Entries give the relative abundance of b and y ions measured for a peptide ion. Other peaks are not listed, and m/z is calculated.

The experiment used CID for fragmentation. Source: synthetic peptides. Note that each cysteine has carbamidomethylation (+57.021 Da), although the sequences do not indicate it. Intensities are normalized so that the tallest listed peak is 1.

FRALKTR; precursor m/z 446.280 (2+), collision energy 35
```text
175.119   0.86 y1
244.653   0.25 b4^2+
259.176   0.15 y4^2+
276.167   0.14 y2
294.695   0.05 y5^2+
304.177   0.39 b2
359.224   0.15 b6^2+
372.746   0.24 y6^2+
375.214   0.19 b3
404.262   0.31 y3
488.298   0.14 b4
517.346   0.24 y4
588.383   1.00 y5
616.393   0.32 b5
717.441   0.20 b6
744.484   0.02 y6
```

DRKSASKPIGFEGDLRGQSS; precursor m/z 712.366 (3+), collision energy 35
```text
272.135   0.02 b2
378.162   0.08 y4
387.217   0.23 b7^2+
400.230   0.03 b3
435.743   0.11 b8^2+
474.723   0.03 y9^2+
492.285   0.29 b9^2+
520.796   0.20 b10^2+
534.263   0.09 y5
548.257   0.02 y10^2+
558.299   0.06 b5
576.768   0.05 y11^2+
594.330   0.34 b11^2+
633.310   0.03 y12^2+
645.331   0.14 b6
647.347   0.97 y6
658.852   0.45 b12^2+
681.836   0.43 y13^2+
687.362   0.14 b13^2+
744.876   0.83 b14^2+
745.884   0.17 y14^2+
762.374   0.11 y7
773.426   1.00 b7
789.400   0.03 y15^2+
801.418   0.11 b15^2+
819.396   0.58 y8
824.918   0.03 y16^2+
868.434   0.09 y17^2+
870.479   0.03 b8
879.468   0.12 b16^2+
907.979   0.05 b17^2+
932.482   0.22 y18^2+
948.438   0.40 y9
972.008   0.14 b18^2+
983.563   0.05 b9
1095.506   0.25 y10
1152.528   0.72 y11
1265.612   0.06 y12
1362.665   0.09 y13
```

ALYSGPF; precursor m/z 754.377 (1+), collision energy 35
```text
263.139   0.77 y2
320.160   0.28 y3
348.192   0.07 b3
407.193   0.62 y4
435.224   0.21 b4
492.245   0.83 b5
570.256   1.00 y5
589.298   0.12 b6
683.340   0.02 y6
```

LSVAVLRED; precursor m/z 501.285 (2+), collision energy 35
```text
201.123   0.18 b2
263.087   0.10 y2
300.192   0.12 b3
316.174   0.02 y5^2+
351.693   0.02 y6^2+
370.245   0.08 b7^2+
371.229   0.28 b4
401.227   0.25 y7^2+
419.188   0.46 y3
434.766   0.42 b8^2+
444.743   0.15 y8^2+
470.297   0.51 b5
532.273   1.00 y4
583.381   0.16 b6
631.341   0.75 y5
702.378   0.77 y6
739.482   0.51 b7
801.446   0.46 y7
868.525   0.16 b8
888.479   0.11 y8
```

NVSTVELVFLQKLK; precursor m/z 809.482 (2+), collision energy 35
```text
260.197   0.04 y2
301.151   0.03 b3
388.292   0.08 y3
402.198   0.02 b4
438.289   0.02 y7^2+
494.831   0.02 y8^2+
501.267   0.02 b5
516.350   0.11 y4
559.353   0.02 y9^2+
608.887   0.04 y10^2+
629.434   0.26 y5
630.309   0.15 b6
659.411   0.11 y11^2+
679.888   0.03 b12^2+
702.927   1.00 y12^2+
736.430   0.02 b13^2+
743.393   0.11 b7
752.461   0.12 y13^2+
776.503   0.67 y6
842.462   0.14 b8
875.571   0.43 y7
988.655   0.38 y8
989.530   0.26 b9
1102.614   0.08 b10
1117.698   0.74 y9
1216.766   0.22 y10
1230.673   0.05 b11
1317.814   0.16 y11
1358.768   0.02 b12
1404.846   0.34 y12
1471.852   0.14 b13
```

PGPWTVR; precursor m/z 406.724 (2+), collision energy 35
```text
155.081   0.08 b2
175.119   0.03 y1
274.187   0.02 y2
329.687   1.00 y5^2+
358.198   0.08 y6^2+
375.235   0.09 y3
438.214   0.02 b4
561.314   0.06 y4
658.367   0.28 y5
715.389   0.22 y6
```

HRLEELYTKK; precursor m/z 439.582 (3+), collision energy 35
```text
147.113   0.35 y1
268.651   0.18 b4^2+
270.163   0.12 y4^2+
294.167   0.12 b2
326.705   0.18 y5^2+
333.172   0.76 b5^2+
376.255   0.29 y3
389.714   0.76 b6^2+
407.251   0.12 b3
471.246   0.47 b7^2+
521.769   0.65 b8^2+
536.294   0.12 b4
539.319   0.53 y4
585.817   1.00 b9^2+
590.340   0.12 y9^2+
652.403   0.18 y5
665.337   0.35 b5
778.421   0.29 b6
941.484   0.29 b7
1042.532   0.24 b8
```

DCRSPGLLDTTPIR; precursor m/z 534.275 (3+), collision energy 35
```text
175.119   0.01 y1
243.655   0.01 y4^2+
276.065   0.06 b2
288.203   0.03 y2
294.179   0.02 y5^2+
337.140   0.01 b6^2+
351.693   0.02 y6^2+
385.256   0.50 y3
393.682   0.41 b7^2+
408.235   0.11 y7^2+
432.166   0.04 b3
450.224   1.00 b8^2+
464.777   0.02 y8^2+
486.303   0.23 y4
493.287   0.02 y9^2+
507.737   0.62 b9^2+
519.198   0.06 b4
541.814   0.02 y10^2+
558.261   0.30 b10^2+
585.330   0.03 y11^2+
587.351   0.31 y5
608.785   0.22 b11^2+
663.380   0.08 y12^2+
673.272   0.03 b6
702.378   0.67 y6
713.853   0.03 b13^2+
743.396   0.02 y13^2+
786.356   0.32 b7
815.462   0.14 y7
899.440   0.07 b8
1014.467   0.01 b9
```

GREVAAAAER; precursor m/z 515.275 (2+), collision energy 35
```text
175.119   0.39 y1
214.130   0.22 b2
304.162   0.24 y2
328.180   0.03 b7^2+
343.172   0.13 b3
344.193   0.02 y7^2+
363.698   0.02 b8^2+
375.199   0.12 y3
428.220   0.12 b9^2+
442.241   0.53 b4
446.236   0.29 y4
486.765   0.11 y9^2+
517.273   0.01 y5
584.315   0.22 b6
588.310   0.82 y6
655.352   0.46 b7
687.378   0.65 y7
726.389   0.89 b8
816.421   1.00 y8
855.432   0.92 b9
```

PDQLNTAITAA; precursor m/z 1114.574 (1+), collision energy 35
```text
341.146   0.06 b3
454.230   0.08 b4
568.273   0.15 b5
661.352   0.01 y7
669.320   0.09 b6
740.357   0.26 b7
774.436   0.02 y8
853.441   0.72 b8
902.494   0.05 y9
954.489   0.44 b9
1025.526   1.00 b10
```